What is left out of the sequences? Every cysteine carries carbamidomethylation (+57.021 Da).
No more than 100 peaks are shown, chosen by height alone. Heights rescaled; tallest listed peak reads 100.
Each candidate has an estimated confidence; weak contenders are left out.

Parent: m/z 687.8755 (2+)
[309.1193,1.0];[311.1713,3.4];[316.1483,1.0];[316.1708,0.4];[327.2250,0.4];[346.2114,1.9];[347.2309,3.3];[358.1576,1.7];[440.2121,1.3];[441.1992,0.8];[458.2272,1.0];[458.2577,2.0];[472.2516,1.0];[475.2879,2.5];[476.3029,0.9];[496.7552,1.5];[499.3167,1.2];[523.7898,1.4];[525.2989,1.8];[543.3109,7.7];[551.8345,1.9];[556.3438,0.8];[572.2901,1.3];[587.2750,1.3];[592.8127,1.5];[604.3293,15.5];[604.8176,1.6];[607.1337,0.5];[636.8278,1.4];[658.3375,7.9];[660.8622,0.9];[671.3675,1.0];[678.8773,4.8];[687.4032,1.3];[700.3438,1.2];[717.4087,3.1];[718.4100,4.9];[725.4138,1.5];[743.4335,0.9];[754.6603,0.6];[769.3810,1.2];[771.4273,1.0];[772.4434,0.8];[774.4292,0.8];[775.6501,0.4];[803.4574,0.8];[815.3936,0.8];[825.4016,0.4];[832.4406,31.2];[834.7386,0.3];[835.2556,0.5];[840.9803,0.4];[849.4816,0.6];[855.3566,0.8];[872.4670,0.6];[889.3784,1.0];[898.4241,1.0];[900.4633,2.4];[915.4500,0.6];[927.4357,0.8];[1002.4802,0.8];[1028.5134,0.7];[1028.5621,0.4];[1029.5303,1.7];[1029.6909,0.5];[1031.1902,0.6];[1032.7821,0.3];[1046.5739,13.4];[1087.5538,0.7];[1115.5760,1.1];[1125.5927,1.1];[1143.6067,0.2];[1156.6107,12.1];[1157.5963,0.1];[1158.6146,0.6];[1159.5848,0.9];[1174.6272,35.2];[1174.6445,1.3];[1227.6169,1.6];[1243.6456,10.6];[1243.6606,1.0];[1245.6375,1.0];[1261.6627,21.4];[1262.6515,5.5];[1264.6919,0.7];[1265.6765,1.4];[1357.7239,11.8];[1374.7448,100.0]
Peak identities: 1374.7448 = prec, 1174.6272 = y9, 832.4406 = y7, 1261.6627 = y10, 604.3293 = y5, 1046.5739 = y8, 1156.6107 = y9-H2O, 1243.6456 = y10-H2O, 658.3375 = b5, 543.3109 = b4, 678.8773 = prec-H2O++, 311.1713 = b3-H2O, 347.2309 = y3, 717.4087 = y6, 475.2879 = y4, 900.4633 = b7, 458.2577 = y4-NH3, 525.2989 = b4-H2O, 1029.5303 = y8-NH3, 358.1576 = internal DIE, 523.7898 = y8++, 572.2901 = internal K(+86.04)DIE, 1115.5760 = b9, 771.4273 = b6, 458.2272 = internal QK(+86.04)D, 743.4335 = a6, 1028.5134 = b8, 872.4670 = a7, 1028.5621 = y8-H2O, 1157.5963 = y9-NH3
Best match: ISQK(+86.04)DIEQSIK
Confidence: good
PTMs: hydroxyisobutyrylation on K4
Chemical formula: C59H103N15O22
Precursor error: -2.7 ppm
Cleavages seen: 9 of 10
Neutral mass: 1373.736 Da
Stretches of unproven order: I10-K11

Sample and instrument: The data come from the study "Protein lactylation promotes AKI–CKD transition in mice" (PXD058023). The sample is from Mus musculus. Recorded for this sample: material: kidney. Proteins were digested with trypsin. Tandem mass spectra were obtained on timsTOF Pro. Note that fragments of known charge are reported as if singly charged.